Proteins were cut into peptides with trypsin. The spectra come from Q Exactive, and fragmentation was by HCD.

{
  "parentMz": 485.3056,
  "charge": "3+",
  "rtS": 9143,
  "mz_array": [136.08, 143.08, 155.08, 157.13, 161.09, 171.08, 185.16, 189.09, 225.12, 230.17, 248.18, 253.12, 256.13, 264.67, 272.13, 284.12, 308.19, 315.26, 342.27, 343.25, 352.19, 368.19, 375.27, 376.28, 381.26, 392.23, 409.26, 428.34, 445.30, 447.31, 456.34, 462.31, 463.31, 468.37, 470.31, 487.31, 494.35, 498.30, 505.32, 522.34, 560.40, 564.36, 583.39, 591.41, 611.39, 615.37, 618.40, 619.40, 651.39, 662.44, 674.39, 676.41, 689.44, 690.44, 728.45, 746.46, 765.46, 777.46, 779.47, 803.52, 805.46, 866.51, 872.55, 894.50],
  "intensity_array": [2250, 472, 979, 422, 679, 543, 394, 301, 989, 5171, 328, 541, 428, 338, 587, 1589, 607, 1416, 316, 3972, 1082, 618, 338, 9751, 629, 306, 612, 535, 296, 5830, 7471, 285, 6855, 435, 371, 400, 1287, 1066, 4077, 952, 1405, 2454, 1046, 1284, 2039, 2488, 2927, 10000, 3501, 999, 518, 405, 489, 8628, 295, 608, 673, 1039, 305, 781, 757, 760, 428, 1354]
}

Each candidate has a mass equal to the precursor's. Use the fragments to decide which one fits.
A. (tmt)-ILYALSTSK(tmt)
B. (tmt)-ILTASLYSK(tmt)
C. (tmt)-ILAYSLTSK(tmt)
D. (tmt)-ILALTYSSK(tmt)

A, sequence (tmt)-ILYALSTSK(tmt). For the b and y ions, the match counts are 9 for A, 4 for B, 7 for C and 4 for D.

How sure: 99%
Marked peaks: immonium Y (136.08), int(ST-CO) (161.09), int(ST-H2O) (171.08), int(ST) (189.09), tag ion (230.17), a1 (315.26), b1 (343.25), y1 (376.28), y6-H2O²⁺ (409.26), a2 (428.34), y2-H2O (445.30), b2 (456.34), y2 (463.31), y3 (564.36), a3 (591.41), b3 (619.40), y4 (651.39), a4 (662.44), b4 (690.44), y5-H2O (746.46), b5 (803.52), b6-H2O (872.55)